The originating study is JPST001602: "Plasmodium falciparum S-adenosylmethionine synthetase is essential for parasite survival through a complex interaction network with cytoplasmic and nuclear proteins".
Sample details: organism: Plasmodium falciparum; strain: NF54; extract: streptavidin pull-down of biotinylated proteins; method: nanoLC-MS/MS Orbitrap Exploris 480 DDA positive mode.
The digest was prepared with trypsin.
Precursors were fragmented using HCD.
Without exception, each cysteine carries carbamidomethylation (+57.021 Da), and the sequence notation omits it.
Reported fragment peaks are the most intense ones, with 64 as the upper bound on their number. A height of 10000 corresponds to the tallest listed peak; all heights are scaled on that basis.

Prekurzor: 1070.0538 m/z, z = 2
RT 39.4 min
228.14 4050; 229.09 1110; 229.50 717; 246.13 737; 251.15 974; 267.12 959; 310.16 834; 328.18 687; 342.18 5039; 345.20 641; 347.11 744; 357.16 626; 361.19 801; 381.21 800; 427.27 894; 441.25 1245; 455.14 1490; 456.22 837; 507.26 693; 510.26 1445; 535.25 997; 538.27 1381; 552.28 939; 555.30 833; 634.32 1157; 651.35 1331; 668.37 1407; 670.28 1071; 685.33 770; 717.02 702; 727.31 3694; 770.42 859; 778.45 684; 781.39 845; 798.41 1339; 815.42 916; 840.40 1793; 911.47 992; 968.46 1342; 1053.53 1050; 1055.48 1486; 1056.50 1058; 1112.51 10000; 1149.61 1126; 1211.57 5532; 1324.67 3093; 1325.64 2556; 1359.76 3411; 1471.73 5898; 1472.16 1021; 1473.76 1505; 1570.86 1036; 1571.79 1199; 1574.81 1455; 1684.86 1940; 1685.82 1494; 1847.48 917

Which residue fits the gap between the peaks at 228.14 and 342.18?
Peak-to-peak difference 114.04; matches asparagine (N), residue mass 114.04.

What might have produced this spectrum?
LNNLNVFLVGSGALGCEYAK (confidence 99%)

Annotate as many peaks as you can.
228.14 (b(2)); 229.09 (internal NN); 342.18 (b(3)); 361.19 (internal NVF); 381.21 (y(3)); 441.25 (internal NLNV); 456.22 (internal NNLN); 510.26 (y(4)); 552.28 (b(5)-17); 651.35 (b(6)-17); 668.37 (b(6)); 670.28 (y(5)); 727.31 (y(6)); 798.41 (b(7)-17); 815.42 (b(7)); 840.40 (y(7)); 968.46 (y(9)); 1055.48 (y(10)); 1112.51 (y(11)); 1211.57 (y(12)); 1324.67 (y(13)); 1471.73 (y(14)); 1684.86 (y(16))

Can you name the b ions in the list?
b2, b3, b6 and b7.

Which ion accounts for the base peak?
m/z: 1112.51 | Ion: y(11) | Description: the last 11 residues (GSGALGCEYAK), charge 1+

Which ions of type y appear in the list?
y3, y4, y5, y6, y7, y9, y10, y11, y12, y13, y14 and y16.